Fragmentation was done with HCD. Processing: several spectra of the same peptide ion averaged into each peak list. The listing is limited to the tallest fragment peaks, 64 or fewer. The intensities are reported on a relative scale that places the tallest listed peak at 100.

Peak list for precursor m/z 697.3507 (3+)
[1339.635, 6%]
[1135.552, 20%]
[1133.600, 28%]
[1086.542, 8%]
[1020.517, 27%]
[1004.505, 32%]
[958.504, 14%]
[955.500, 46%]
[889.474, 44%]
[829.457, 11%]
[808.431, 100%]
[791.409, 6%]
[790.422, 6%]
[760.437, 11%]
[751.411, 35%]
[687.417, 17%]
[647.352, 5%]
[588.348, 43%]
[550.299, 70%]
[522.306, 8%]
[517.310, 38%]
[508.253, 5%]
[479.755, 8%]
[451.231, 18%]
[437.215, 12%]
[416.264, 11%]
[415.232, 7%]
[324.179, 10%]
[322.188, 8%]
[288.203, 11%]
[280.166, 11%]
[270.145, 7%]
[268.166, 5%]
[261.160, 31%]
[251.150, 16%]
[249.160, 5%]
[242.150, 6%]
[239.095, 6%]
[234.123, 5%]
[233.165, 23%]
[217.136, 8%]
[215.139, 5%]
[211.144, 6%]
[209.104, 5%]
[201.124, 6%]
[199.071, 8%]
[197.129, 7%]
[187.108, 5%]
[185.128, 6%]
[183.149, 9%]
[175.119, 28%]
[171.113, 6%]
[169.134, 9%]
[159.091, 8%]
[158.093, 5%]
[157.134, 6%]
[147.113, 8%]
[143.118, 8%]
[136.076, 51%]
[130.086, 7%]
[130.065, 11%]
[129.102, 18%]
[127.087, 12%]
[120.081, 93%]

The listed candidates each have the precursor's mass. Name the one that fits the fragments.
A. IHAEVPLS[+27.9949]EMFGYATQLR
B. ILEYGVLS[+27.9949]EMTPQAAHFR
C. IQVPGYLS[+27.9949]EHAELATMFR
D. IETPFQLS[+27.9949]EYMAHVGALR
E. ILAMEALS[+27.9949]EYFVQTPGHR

Result: A, IHAEVPLS[+27.9949]EMFGYATQLR. Matched b and y ion counts: 19 for A, 3 for B, 4 for C, 5 for D and 2 for E.

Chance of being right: 99%
Peak annotations: 120.081 imm. F; 136.076 imm. Y; 158.093 y1-NH3; 169.134 int. VP-CO; 175.119 y1; 183.149 int. PL-CO; 197.129 int. VP; 209.104 int. HA; 211.144 int. PL; 242.150 int. QL; 251.150 b2; 288.203 y2; 322.188 b3; 324.179 b6(2+); 416.264 y3; 437.215 int. HAEV; 451.231 b4; 517.310 y4; 522.306 a5; 550.299 b5; 588.348 y5; 647.352 b6; 751.411 y6; 760.437 b7; 790.422 y7-H2O; 791.409 y7-NH3; 808.431 y7; 955.500 y8; 1004.505 b9; 1086.542 y9; 1135.552 b10; 1339.635 b12